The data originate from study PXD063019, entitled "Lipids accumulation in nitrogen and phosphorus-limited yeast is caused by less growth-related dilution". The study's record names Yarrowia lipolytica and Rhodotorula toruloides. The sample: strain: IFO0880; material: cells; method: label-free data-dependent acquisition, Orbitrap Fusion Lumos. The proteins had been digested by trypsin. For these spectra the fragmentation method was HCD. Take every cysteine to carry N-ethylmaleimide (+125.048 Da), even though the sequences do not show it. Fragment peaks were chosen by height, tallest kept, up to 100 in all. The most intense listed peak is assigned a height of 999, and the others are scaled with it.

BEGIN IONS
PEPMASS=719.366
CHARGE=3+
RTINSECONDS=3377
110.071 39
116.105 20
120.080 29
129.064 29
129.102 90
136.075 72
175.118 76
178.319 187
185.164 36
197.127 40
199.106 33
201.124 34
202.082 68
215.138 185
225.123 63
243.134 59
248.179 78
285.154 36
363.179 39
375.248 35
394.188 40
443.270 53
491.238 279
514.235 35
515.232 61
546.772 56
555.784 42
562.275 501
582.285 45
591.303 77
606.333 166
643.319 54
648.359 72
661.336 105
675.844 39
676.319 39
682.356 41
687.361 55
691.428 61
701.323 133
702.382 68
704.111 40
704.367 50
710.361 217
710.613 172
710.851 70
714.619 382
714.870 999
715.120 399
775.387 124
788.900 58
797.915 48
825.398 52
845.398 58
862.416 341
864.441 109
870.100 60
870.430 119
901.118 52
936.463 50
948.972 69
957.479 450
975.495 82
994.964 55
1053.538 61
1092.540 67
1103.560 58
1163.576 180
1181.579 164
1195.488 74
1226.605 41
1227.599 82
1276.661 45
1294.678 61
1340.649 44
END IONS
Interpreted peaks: {"129.064": "internal-GA", "175.118": "y1", "199.106": "internal-PT", "201.124": "internal-TV", "202.082": "internal-SN", "215.138": "a2", "225.123": "b2-18", "243.134": "b2", "285.154": "internal-NVA", "363.179": "y3", "491.238": "y5", "546.772": "b11-18(2+)", "555.784": "b11(2+)", "562.275": "y6", "582.285": "b12-18(2+)", "591.303": "b12(2+)", "661.336": "y7", "682.356": "b14-18(2+)", "775.387": "y8", "788.900": "b16-18(2+)", "797.915": "b16(2+)", "845.398": "y9-17", "862.416": "y9", "864.441": "y18(2+)", "936.463": "b9-18", "948.972": "y20-17(2+)", "957.479": "y20(2+)", "975.495": "y10", "1053.538": "b10", "1092.540": "b11-18", "1103.560": "y12", "1163.576": "b12-18", "1181.579": "b12", "1276.661": "b13-18", "1294.678": "b13"}
Putative peptide: ELGENGRPTVGAISNVAGAMGR
Confidence in the match: 0.99
Mods: none | Chemical formula: C88H150N30O31S